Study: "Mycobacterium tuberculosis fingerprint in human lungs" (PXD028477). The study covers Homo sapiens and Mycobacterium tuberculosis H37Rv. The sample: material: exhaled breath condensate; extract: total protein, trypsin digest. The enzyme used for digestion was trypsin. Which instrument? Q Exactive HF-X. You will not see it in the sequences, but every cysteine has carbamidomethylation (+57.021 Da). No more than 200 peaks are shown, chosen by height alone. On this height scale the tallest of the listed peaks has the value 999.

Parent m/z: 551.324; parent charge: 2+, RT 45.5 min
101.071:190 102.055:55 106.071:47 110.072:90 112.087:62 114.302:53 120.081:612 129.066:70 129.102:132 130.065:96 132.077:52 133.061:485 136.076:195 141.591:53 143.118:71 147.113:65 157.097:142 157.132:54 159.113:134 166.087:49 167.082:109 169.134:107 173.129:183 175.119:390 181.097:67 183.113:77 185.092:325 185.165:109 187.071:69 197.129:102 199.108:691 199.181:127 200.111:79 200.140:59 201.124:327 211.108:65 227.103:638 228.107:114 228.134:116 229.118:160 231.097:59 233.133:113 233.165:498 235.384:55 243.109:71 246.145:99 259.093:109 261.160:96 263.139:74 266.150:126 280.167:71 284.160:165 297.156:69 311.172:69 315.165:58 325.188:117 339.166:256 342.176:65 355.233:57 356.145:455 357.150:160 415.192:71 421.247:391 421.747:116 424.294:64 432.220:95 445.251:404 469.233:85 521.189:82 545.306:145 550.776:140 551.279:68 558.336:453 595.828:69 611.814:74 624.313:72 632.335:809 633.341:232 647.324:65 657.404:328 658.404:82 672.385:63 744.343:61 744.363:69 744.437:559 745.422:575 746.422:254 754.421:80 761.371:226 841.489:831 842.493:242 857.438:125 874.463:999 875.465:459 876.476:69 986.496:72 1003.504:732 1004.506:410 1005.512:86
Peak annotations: 101.071 (imm Q), 112.087 (imm R-NH3), 120.081 (imm F), 175.119 (y1+), 233.165 (a2+), 261.160 (b2+), 266.150 (int PSV-H2O), 284.160 (int PSV), 421.247 (y8++), 421.747 (y8++ M+1), 558.336 (y5+), 657.404 (b6+), 658.404 (b6+ M+1), 744.437 (y7+), 841.489 (y8+), 842.493 (y8+ M+1)
Candidate sequences:
  LFPSVIAQAR	0.99
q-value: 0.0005
Source protein: Possible oxidoreductase (Rv1855c, P95159)
Position in protein: 21-30
Protein's organism: Mycobacterium tuberculosis
Order not shown by the fragments: L1-F2, S4-V5, A7-A9